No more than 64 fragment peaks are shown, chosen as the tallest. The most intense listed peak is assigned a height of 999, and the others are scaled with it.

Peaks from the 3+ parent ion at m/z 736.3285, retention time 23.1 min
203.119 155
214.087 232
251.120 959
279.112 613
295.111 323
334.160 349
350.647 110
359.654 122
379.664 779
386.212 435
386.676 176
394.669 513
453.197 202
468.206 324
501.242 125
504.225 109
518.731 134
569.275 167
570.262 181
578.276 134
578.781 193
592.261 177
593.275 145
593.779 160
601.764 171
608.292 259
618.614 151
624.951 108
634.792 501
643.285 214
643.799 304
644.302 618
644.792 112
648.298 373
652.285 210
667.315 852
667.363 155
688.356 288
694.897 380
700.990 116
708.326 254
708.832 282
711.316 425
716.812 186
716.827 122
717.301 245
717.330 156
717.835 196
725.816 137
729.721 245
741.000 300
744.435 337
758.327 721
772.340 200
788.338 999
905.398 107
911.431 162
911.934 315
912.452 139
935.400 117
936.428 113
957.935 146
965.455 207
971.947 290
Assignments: y4 (386.21) | y5 (501.24) | y5²⁺ (251.12) | y7 (758.33) | y7²⁺ (379.66) | y8 (905.40) | y8²⁺ (453.20) | b2 (295.11) | b10-H2O²⁺ (592.26) | b11-NH3²⁺ (643.29) | b12-NH3²⁺ (716.81)
Top hit: FM(+15.99)PDKQAFGYTFPC(+57.02)DGPGR [high, 90%]
Matched intensity: 23%; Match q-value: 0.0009; Source protein: photosystem I (psaB, D9IXI4); Residues: 954-972; Residues the ladder does not order: F1-M2, P3-T11, P13-C14, G16-R19

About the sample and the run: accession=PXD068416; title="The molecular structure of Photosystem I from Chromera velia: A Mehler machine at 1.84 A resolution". Sample origin: Chromera velia. Sample details: extract: in-gel tryptic digest. The proteins underwent trypsin digestion. Instrument of acquisition: timsTOF SCP.